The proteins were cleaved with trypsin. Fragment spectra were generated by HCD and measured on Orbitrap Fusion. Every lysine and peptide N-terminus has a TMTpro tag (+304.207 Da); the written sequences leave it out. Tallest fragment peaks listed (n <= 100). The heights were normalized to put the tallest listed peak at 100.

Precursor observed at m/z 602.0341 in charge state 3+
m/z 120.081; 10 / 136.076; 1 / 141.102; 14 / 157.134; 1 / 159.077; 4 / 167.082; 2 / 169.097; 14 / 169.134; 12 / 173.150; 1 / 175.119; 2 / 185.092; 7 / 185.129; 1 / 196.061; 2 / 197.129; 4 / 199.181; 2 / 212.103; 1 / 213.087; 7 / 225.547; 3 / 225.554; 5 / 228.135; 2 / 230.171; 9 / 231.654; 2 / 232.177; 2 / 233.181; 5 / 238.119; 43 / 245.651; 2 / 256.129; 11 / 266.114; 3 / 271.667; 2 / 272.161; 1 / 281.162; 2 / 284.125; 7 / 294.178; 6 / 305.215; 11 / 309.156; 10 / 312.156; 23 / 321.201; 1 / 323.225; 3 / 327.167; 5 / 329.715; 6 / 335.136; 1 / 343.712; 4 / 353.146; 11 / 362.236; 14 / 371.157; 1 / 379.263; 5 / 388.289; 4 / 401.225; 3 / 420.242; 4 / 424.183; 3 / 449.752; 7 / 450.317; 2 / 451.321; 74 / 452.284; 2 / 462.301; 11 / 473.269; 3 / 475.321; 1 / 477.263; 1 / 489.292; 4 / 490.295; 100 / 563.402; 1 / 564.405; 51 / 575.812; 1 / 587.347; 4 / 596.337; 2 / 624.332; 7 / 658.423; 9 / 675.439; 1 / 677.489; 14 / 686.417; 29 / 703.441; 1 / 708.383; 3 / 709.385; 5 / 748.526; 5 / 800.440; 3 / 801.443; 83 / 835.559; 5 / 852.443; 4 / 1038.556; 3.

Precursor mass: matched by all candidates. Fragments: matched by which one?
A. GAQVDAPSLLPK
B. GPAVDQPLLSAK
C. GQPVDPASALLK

C, which is GQPVDPASALLK.

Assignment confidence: 99%
Peaks accounted for:
490.295 b2
801.443 b5
451.321 y1
564.405 y2
238.119 internal-PAS-H2O
686.417 b4
312.156 internal-PVD
141.102 internal-PA-CO
362.236 b1
677.489 y3
169.097 internal-PA
169.134 internal-PV-CO
462.301 a2
305.215 cleaved tag
256.129 internal-PAS
658.423 a4
284.125 internal-DPA
213.087 internal-DP
185.092 internal-DP-CO
748.526 y4
327.167 internal-PASA
835.559 y5
159.077 internal-AS
197.129 internal-PV
587.347 b3
473.269 b2-NH3
1038.556 b8-H2O
157.134 internal-AL-CO
185.129 internal-AL
371.157 internal-DPAS
272.161 internal-SAL